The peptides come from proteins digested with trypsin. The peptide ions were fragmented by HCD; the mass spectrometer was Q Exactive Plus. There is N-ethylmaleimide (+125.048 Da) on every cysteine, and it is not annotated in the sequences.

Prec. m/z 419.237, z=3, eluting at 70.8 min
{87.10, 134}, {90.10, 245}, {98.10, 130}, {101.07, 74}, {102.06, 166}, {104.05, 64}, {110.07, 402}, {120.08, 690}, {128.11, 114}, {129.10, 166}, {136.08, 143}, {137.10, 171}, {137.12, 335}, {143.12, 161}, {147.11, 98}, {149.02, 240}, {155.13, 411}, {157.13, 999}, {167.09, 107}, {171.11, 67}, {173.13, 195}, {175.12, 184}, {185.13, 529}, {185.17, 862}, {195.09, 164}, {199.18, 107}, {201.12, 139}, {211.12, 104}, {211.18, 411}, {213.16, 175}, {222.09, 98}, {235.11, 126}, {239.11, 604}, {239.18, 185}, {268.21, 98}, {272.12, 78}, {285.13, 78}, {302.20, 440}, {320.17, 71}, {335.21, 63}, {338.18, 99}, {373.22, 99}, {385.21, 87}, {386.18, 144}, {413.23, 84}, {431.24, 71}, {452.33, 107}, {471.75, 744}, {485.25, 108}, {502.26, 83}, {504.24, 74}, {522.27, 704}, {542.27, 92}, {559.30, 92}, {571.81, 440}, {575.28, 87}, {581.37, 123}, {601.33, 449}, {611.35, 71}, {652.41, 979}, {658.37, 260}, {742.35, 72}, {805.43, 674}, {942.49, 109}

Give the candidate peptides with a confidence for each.
LVTHFVQEFK[+8.0142]
Confidence: 99%
Also possible: none in contention

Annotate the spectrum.
Imm-Q	101.07
Imm-E	102.06
Imm-H	110.07
Imm-F	120.08
y1-H2O	137.12
y1	155.13
int(VT-CO)	173.13
a2	185.17
int(VT)	201.12
int(TH-CO)	211.12
b2	213.16
int(TH)	239.11
int(HF)	285.13
y2	302.20
int(VTH-H2O)	320.17
int(VTH)	338.18
int(THF)	386.18
y3-H2O	413.23
y3	431.24
y7(2+)	471.75
int(VTHF)	485.25
int(FVQE)	504.24
y8(2+)	522.27
y4-NH3	542.27
y4	559.30
y9(2+)	571.81
y5	658.37
y6	805.43
y7	942.49

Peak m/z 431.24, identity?
m/z 431.24 is labelled y3, which refers to the last 3 residues (EFK), charge 1+.